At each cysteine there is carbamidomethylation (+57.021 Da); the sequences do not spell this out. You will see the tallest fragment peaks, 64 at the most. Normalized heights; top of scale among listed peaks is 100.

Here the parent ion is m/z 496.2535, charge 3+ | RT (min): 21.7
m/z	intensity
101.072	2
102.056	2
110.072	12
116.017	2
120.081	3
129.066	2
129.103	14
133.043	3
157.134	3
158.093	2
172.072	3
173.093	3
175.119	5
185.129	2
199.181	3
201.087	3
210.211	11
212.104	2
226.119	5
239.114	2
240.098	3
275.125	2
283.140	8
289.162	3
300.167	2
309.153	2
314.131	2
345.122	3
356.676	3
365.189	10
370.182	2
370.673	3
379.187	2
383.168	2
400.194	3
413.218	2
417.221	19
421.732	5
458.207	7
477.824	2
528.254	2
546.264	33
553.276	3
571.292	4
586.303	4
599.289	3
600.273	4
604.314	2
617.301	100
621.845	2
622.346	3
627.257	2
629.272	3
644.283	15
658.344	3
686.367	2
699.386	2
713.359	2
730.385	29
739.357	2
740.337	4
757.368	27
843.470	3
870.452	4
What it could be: {"GNKPSCLLAEQNR": "99%"}
Matched intensity: 76%; Cleavages seen: 9 of 12; Order not shown by the fragments: G1-N2, P4-C6
Peak identities:
101.072	2	Q immonium
102.056	2	E immonium
110.072	12	n/a
116.017	2	n/a
120.081	3	n/a
129.066	2	n/a
129.103	14	n/a
133.043	3	C(cam) immonium
157.134	3	internal LA-CO
158.093	2	y1-NH3+
172.072	3	b2+
173.093	3	internal AE-CO
175.119	5	y1+
185.129	2	internal LA
199.181	3	n/a
201.087	3	internal AE
210.211	11	n/a
212.104	2	n/a
226.119	5	n/a
239.114	2	n/a
240.098	3	n/a
275.125	2	n/a
283.140	8	b3-NH3+
289.162	3	y2+
300.167	2	b3+
309.153	2	y5++
314.131	2	b6-NH3++
345.122	3	internal PSC
356.676	3	n/a
365.189	10	n/a
370.182	2	b7-H2O++
370.673	3	b7-NH3++
379.187	2	b7++
383.168	2	n/a
400.194	3	y3-NH3+
413.218	2	n/a
417.221	19	y3+
421.732	5	n/a
458.207	7	internal PSCL
477.824	2	n/a
528.254	2	y4-H2O+
546.264	33	y4+
553.276	3	n/a
571.292	4	internal PSCLL
586.303	4	n/a
599.289	3	y5-H2O+
600.273	4	y5-NH3+
604.314	2	n/a
617.301	100	y5+
621.845	2	n/a
622.346	3	n/a
627.257	2	b6-NH3+
629.272	3	n/a
644.283	15	b6+
658.344	3	y11++
686.367	2	n/a
699.386	2	n/a
713.359	2	y6-NH3+
730.385	29	y6+
739.357	2	b7-H2O+
740.337	4	b7-NH3+
757.368	27	b7+
843.470	3	y7+
870.452	4	b8+

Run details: The material is from Homo sapiens. Sample conditions: strain: U2OS; material: cells; method: Q Exactive HF; fraction: F4. Protein cleavage by trypsin. Fragmented using HCD.